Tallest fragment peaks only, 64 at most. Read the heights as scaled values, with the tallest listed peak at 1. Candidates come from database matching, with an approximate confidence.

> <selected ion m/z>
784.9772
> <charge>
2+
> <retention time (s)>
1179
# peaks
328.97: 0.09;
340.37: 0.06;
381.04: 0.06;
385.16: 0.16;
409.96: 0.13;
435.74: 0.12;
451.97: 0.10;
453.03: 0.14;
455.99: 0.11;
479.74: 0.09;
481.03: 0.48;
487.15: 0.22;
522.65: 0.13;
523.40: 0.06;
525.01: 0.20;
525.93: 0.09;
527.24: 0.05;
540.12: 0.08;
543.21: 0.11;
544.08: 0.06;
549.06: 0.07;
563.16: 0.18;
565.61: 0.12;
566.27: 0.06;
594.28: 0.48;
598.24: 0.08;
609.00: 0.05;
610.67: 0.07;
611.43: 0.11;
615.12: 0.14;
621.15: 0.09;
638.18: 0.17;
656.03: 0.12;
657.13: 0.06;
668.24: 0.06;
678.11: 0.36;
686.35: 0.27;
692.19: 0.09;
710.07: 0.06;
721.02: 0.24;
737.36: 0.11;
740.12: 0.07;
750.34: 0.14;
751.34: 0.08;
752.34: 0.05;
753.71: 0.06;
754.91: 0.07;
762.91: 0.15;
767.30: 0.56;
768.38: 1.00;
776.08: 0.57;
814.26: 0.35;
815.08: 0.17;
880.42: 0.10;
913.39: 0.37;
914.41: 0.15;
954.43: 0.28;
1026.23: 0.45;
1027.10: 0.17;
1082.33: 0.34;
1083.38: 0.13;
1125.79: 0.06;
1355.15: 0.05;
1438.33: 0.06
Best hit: TINDVIVKAKPATAK (near certain, 99%)
Elemental formula: C70H125N19O21 | Monoisotopic mass: 1567.9297 Da | Precursor mass error: +6.4 ppm | Bond coverage: 9 of 14 | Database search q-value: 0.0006 | Protein match: Large ribosomal subunit protein uL1 (rplA, A0A2T5IJB3) | Protein positions: 191-205 | Neutral mass: 1567.940 Da
Assigned peaks: 487.15 y5; 615.12 y6; 686.35 y7; 814.26 y8; 913.39 y9; 1026.23 y10; 1125.79 y11; 563.16 y11^2; 678.11 y13^2; 328.97 b3; 543.21 b5; 656.03 b6; 954.43 b9; 1082.33 b10; 598.24 y6-NH3; 668.24 y7-H2O; 525.01 b5-H2O; 638.18 b6-H2O; 737.36 b7-H2O; 776.08 parent-H2O^2; 657.13 b6 M+1; 815.08 y8 M+1; 914.41 y9 M+1; 1027.10 y10 M+1; 1083.38 b10 M+1

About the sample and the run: Organism of origin: Trichococcus patagoniensis. Experimental condition: strain: DSM 18806T; material: cells; treatment: growth at 30 °C; extract: French press lysate, in-gel tryptic digest; fraction: gel slice c. The peptides come from proteins digested with trypsin. Fragment spectra were generated by CID and measured on LTQ Orbitrap. Fragments were measured at unit resolution, so match them within 0.5 m/z.